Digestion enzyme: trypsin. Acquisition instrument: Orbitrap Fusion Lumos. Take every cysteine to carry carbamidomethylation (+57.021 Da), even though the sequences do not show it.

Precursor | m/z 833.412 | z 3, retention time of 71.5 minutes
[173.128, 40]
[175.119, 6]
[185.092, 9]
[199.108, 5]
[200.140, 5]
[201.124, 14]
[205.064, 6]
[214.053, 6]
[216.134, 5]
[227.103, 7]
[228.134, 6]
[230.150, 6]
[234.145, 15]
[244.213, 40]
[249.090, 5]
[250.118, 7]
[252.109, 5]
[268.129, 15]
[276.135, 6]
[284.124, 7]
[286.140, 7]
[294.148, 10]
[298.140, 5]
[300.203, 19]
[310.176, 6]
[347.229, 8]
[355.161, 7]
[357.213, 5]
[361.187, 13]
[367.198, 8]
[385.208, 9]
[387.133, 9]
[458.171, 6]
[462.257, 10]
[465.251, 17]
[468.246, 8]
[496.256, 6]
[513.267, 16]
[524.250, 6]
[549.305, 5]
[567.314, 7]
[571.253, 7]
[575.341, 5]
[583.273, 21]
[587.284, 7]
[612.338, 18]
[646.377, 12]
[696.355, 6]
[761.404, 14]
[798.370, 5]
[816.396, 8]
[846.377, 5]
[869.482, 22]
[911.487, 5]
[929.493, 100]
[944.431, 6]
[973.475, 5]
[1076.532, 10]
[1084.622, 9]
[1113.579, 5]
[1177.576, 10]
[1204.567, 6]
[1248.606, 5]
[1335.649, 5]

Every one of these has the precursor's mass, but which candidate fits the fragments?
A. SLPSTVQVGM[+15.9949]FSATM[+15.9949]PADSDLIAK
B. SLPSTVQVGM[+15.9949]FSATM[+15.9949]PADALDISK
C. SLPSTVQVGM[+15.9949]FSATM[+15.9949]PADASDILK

The answer is B, SLPSTVQVGM[+15.9949]FSATM[+15.9949]PADALDISK.

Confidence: confident
Fragment assignments: 173.128 a2, 185.092 internal PS, 200.140 internal VQ-28, 201.124 b2, 205.064 internal GM[+15.9949], 216.134 y2-18, 228.134 internal VQ, 234.145 y2, 249.090 internal TM[+15.9949], 268.129 internal PST-18, 284.124 internal PAD, 286.140 internal PST, 347.229 y3, 355.161 internal PADA, 357.213 a4, 367.198 b4-18, 385.208 b4, 462.257 y4, 465.251 y9^2, 468.246 b5-18, 513.267 internal PSTVQ, 567.314 b6-18, 575.341 y5, 583.273 internal PADALD, 612.338 internal PSTVQV, 646.377 y6, 696.355 b7-17, 761.404 y7, 911.487 y9-18, 929.493 y9, 1076.532 y10, 1113.579 y11-64, 1177.576 y11, 1248.606 y12, 1335.649 y13